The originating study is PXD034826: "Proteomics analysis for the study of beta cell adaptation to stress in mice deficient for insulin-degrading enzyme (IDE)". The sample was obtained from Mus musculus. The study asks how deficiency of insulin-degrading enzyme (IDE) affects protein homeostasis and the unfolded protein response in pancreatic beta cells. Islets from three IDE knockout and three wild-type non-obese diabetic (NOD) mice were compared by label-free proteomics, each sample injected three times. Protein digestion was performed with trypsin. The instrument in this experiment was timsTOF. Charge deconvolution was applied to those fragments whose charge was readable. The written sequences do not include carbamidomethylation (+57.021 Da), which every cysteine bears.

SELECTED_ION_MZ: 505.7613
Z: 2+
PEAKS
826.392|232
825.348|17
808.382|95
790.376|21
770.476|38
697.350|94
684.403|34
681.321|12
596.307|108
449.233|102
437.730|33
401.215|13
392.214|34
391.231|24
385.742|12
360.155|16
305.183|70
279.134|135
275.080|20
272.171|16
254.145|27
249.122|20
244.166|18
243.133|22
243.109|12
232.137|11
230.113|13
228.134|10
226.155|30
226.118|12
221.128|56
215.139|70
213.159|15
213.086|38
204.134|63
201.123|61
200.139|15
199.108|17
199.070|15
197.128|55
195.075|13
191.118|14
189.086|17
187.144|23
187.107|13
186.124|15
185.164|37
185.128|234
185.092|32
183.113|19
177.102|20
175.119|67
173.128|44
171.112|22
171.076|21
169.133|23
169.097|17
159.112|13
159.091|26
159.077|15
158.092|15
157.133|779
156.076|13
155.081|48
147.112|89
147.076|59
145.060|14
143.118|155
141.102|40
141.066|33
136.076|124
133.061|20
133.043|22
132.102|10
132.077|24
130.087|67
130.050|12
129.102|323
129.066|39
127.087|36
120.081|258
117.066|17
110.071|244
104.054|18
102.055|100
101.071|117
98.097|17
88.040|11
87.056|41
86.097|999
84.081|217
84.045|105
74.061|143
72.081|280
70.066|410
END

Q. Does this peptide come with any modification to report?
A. No modifications to list.

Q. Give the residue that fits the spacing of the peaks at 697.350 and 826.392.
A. Subtraction gives 129.042, which matches the residue mass of glutamate (E) (129.043).

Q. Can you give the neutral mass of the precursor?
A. Computed: 1009.508 Da. Method: (m/z − 1.00728) × 2.

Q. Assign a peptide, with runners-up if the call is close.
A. AIETFGSTGK (99%)

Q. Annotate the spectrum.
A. imm(T) 74.06 | imm(E-H2O) 84.05 | imm(K-NH3) 84.08 | imm(L/I) 86.10 | imm(E) 102.06 | int(GS-CO) 117.07 | imm(F) 120.08 | y1-H2O 129.10 | y1-NH3 130.09 | int(TG-H2O) 141.07 | int(GS) 145.06 | y1 147.11 | a2 157.13 | int(TG) 159.08 | int(ST-H2O) 171.08 | b2 185.13 | y2-H2O 186.12 | y2-NH3 187.11 | int(ST) 189.09 | y2 204.13 | int(IE-CO) 215.14 | int(TF-CO) 221.13 | int(IE) 243.13 | int(TF) 249.12 | y3 305.18 | y4 392.21 | y5 449.23 | y6 596.31 | y7 697.35 | y8-H2O 808.38 | y8 826.39

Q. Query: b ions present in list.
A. b2.

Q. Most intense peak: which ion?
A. Assignment for m/z 86.097: imm(L/I), i.e. the immonium ion of leucine or isoleucine.